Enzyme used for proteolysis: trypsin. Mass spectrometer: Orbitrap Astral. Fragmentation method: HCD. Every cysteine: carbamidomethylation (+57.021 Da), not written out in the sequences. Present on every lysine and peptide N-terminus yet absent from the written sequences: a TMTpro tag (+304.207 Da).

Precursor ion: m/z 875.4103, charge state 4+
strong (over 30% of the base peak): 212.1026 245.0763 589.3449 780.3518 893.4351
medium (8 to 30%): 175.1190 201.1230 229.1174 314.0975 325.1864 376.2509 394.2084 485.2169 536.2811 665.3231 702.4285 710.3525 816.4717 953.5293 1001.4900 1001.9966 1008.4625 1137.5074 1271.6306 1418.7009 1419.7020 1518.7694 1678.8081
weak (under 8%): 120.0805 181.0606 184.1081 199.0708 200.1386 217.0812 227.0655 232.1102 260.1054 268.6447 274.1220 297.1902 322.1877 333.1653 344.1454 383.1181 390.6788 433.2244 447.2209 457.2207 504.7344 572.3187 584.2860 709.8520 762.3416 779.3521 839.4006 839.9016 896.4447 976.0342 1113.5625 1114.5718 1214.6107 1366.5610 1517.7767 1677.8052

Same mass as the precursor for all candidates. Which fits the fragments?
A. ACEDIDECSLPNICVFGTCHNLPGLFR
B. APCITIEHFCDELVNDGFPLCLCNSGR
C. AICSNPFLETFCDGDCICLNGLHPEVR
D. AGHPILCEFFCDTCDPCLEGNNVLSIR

Answer: A (ACEDIDECSLPNICVFGTCHNLPGLFR). How many b and y ions does each candidate match? 22 for A, 2 for B, 2 for C and 2 for D.

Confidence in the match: 99%
Explained peaks: F immonium at 120.0805, y1 at 175.1190, internal PN-CO at 184.1081, internal SL at 201.1230, internal PN at 212.1026, internal ED-CO at 217.0812, internal ED-H2O at 227.0655, internal DI at 229.1174, internal CV-CO at 232.1102, internal ED at 245.0763, internal CV at 260.1054, internal IC at 274.1220, y2 at 322.1877, internal LPN at 325.1864, internal DID at 344.1454, b1 at 376.2509, internal PNIC at 485.2169, b2 at 536.2811, y5-NH3 at 572.3187, internal PNICV at 584.2860, y5 at 589.3449, b3 at 665.3231, y6 at 702.4285, y12²⁺ at 709.8520, y12²⁺+i at 710.3525, b4-H2O at 762.3416, b4 at 780.3518, y7 at 816.4717, y14²⁺ at 839.4006, y14²⁺+i at 839.9016, b5 at 893.4351, y8 at 953.5293, y17²⁺ at 1001.4900, y17²⁺+i at 1001.9966, b6 at 1008.4625, y9 at 1113.5625, y9+i at 1114.5718, b7 at 1137.5074, y10 at 1214.6107, y11 at 1271.6306, b9-H2O at 1366.5610, y12 at 1418.7009, y12+i at 1419.7020, y13 at 1517.7767, y13+i at 1518.7694, y14 at 1677.8052, y14+i at 1678.8081